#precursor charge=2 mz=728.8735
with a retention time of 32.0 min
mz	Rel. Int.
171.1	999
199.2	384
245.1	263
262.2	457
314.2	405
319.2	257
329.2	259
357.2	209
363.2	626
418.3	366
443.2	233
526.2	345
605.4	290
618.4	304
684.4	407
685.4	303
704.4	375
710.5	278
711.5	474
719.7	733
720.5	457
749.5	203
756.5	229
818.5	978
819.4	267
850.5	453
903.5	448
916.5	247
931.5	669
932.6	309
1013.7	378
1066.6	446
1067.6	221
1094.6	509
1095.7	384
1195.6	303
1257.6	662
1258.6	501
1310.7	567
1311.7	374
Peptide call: GRDYLVNLYTDK
Posterior probability: 99%
Elemental formula: C65H101N17O21
Monoisotopic mass: 1455.7358 Da
Mass error: -2.3 ppm
Share of listed intensity explained: 47%
Backbone bonds with an ion: 8 of 11
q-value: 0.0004
Precursor neutral mass: 1455.732 Da
Order not shown by the fragments: G1-D3, Y4-L5
Assignments:
262.2 → y2
363.2 → y3
526.2 → y4
329.2 → b3
605.4 → b5
704.4 → b6
818.5 → b7
931.5 → b8
1094.6 → b9
1195.6 → b10
1310.7 → b11
245.1 → y2-NH3
719.7 → prec-H2O 2+
819.4 → b7 isotope
932.6 → b8 isotope
1095.7 → b9 isotope
1311.7 → b11 isotope

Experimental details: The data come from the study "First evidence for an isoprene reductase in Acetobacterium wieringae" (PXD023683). Conditions of this sample: organism: enrichment culture (Acetobacterium wieringae and Comamonas sp.); material: cells; medium: H2/bicarbonate minimal medium; treatment: isoprene; time: 10 days. Enzyme used for proteolysis: trypsin. Measured on Orbitrap Fusion Lumos (HCD). Low-resolution MS/MS; allow 0.5 m/z on fragment masses.